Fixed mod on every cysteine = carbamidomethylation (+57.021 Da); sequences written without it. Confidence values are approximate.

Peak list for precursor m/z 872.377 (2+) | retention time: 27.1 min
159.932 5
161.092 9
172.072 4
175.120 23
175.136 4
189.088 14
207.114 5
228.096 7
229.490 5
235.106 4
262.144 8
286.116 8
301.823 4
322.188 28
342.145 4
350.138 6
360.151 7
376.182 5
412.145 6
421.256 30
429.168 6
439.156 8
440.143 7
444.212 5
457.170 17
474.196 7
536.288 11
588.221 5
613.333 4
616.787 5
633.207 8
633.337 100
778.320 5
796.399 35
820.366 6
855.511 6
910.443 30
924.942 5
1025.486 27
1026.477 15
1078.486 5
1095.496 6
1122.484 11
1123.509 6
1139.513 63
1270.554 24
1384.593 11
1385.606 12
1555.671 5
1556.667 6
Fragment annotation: 175.120 is y1 +R, 322.188 is y2 +F, 421.256 is y3 +V, 536.288 is y4 +D, 633.337 is y5 +P, 796.399 is y6 +Y, 910.443 is y7 +N, 1025.486 is y8 +D, 1139.513 is y9 +N, 1270.554 is y10 +M, 1384.593 is y11 +N, 1555.671 is y13 +GN, 189.088 is b2 +ST, 360.151 is b4 +GN, 474.196 is b5 +N, 1122.484 is y9-NH3, 228.096 is b3-H2O, 342.145 is b4-H2O, 457.170 is b5-NH3, 161.092 is a2, 172.072 is int. GN, 286.116 is int. GNN, 1385.606 is y11 13C, 1556.667 is y13 13C
Candidate peptides:
- STGNNMNDNYPDVFR (confidence 99%)
PTMs: none | Share of listed intensity explained: 76% | Bonds covered: 12 of 14 | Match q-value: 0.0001 | Measured neutral mass: 1742.739 Da | Residues whose order the peaks leave open: S1-T2, G3-N4

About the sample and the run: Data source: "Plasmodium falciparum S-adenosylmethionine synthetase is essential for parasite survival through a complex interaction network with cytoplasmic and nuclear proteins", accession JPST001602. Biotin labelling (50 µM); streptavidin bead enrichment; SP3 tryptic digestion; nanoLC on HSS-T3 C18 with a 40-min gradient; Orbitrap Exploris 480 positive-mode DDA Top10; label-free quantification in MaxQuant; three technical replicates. Enzyme used for proteolysis: trypsin. Dissociation method: HCD.